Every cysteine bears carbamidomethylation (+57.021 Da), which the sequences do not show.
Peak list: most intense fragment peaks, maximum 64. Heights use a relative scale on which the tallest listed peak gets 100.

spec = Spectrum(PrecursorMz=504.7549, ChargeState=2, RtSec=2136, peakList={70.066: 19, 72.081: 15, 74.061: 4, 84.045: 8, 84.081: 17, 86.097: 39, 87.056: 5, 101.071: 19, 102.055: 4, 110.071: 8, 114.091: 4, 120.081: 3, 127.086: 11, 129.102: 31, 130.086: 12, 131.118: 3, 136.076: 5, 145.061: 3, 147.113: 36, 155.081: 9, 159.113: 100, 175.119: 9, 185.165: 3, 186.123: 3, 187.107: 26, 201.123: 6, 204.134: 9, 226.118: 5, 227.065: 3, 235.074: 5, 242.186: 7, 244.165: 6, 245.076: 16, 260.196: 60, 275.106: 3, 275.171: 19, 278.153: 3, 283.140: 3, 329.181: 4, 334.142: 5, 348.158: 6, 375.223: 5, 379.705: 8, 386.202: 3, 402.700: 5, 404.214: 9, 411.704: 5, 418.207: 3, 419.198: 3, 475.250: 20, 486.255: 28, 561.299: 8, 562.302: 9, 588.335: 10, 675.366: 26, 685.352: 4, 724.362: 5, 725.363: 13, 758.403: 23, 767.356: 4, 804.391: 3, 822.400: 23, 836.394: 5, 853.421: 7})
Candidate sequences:
#1 SVM[Oxidation]SLAEAGK, 99%
Elemental formula: C41H73N11O16S; Matched intensity: 62%; Backbone bonds with an ion: 8 of 9; From protein: Calretinin (Calb2, Q08331); Residues: 246-255; Species: Mus musculus
Peak labels:
147.113,y1
204.134,y2
275.171,y3
404.214,y4
475.250,y5
588.335,y6
675.366,y7
822.400,y8
411.704,y8 2+
187.107,b2
334.142,b3
129.102,y1-H2O
130.086,y1-NH3
186.123,y2-H2O
386.202,y4-H2O
329.181,y7-H2O 2+
758.403,y8-CH4SO
804.391,y8-H2O
379.705,y8-CH4SO 2+
402.700,y8-H2O 2+
159.113,a2
201.123,int. SL
235.074,int. M[Oxidation]S
348.158,int. M[Oxidation]SL
419.198,int. M[Oxidation]SLA
72.081,V immonium
84.045,E-H2O immonium
84.081,K-NH3 immonium
86.097,L/I immonium
102.055,E immonium

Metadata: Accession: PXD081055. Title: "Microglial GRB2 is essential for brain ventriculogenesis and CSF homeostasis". The sample was prepared from Mus musculus. Experimental condition: material: whole brain; genotype: wild type (Grb2 fl/fl control). Peptides were generated by digestion with trypsin. The fragmentation method was HCD, and the measurements were made on Q Exactive Plus.